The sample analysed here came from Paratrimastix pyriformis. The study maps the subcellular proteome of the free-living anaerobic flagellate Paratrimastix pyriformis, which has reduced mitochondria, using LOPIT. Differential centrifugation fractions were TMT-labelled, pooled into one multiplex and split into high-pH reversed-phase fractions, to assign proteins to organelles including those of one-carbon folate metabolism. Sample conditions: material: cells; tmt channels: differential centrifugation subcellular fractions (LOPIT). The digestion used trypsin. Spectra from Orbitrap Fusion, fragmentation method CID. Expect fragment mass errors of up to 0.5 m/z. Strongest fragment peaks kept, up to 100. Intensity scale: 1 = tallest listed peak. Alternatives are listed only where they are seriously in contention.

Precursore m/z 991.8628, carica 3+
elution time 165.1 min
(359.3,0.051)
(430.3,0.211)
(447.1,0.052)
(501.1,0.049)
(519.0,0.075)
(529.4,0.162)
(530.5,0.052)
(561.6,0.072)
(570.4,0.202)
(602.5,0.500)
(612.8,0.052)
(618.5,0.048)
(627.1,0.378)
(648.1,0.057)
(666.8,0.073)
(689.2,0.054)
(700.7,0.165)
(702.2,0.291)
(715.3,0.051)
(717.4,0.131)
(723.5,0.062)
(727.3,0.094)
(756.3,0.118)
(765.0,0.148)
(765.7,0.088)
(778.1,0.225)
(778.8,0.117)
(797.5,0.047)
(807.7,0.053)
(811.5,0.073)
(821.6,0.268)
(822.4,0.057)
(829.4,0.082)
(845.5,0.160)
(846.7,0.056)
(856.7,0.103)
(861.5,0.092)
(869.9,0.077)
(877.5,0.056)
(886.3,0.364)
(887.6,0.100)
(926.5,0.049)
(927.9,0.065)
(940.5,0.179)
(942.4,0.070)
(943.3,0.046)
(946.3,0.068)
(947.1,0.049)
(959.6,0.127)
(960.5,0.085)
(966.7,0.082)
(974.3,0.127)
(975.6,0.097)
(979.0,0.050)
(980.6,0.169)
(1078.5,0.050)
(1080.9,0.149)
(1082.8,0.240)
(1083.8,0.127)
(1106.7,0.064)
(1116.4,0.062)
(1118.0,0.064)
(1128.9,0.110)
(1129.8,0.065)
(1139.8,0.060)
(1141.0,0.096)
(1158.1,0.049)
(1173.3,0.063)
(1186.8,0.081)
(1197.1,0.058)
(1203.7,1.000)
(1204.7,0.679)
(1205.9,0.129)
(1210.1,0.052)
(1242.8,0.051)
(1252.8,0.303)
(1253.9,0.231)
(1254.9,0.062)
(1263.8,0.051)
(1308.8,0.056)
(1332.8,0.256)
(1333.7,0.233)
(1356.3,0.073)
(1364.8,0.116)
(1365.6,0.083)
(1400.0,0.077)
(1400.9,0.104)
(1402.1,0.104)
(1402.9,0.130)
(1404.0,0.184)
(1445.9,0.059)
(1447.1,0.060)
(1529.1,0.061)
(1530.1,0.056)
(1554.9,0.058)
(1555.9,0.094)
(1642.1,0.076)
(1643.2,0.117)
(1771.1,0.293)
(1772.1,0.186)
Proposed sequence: [TMT6plex]-TVVWNGPVGIFEIEPFNQGTQ[Deamidated]AIAR
Certainty: probable
Mods: a TMT 6/10/11-plex tag on the N-terminus and deamidation on Q21
Elemental formula: C134[13C]4H210N33[15N]O39
Backbone bonds with an ion: 16 of 24
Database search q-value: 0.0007
Source protein: Phosphoglycerate kinase (PGK, A0SNX2)
Position in protein: 316-340
Order taken from the database: T1-V3, W4-N5, G6-V8, G19-Q21, A24-R25
Assigned peaks: 359.3 (y3) | 430.3 (y4) | 529.4 (b3) | 530.5 (b3 isotope) | 570.4 (b9^2) | 602.5 (y11^2) | 627.1 (b10^2) | 700.7 (b11^2) | 717.4 (y7) | 723.5 (y13^2) | 765.0 (b12^2) | 811.5 (b5-H2O) | 821.6 (b13^2) | 829.4 (b5) | 845.5 (y8) | 861.5 (y15^2) | 886.3 (b14^2) | 959.6 (y9) | 960.5 (y9 isotope) | 966.7 (b7-NH3) | 1082.8 (b8) | 1083.8 (b8 isotope) | 1106.7 (y10) | 1139.8 (b9) | 1203.7 (y11) | 1204.7 (y11 isotope) | 1252.8 (b10) | 1253.9 (b10 isotope) | 1332.8 (y12) | 1333.7 (y12 isotope) | 1364.8 (b23^2) | 1400.0 (b11) | 1445.9 (y13) | 1447.1 (y13 isotope) | 1771.1 (b14) | 1772.1 (b14 isotope)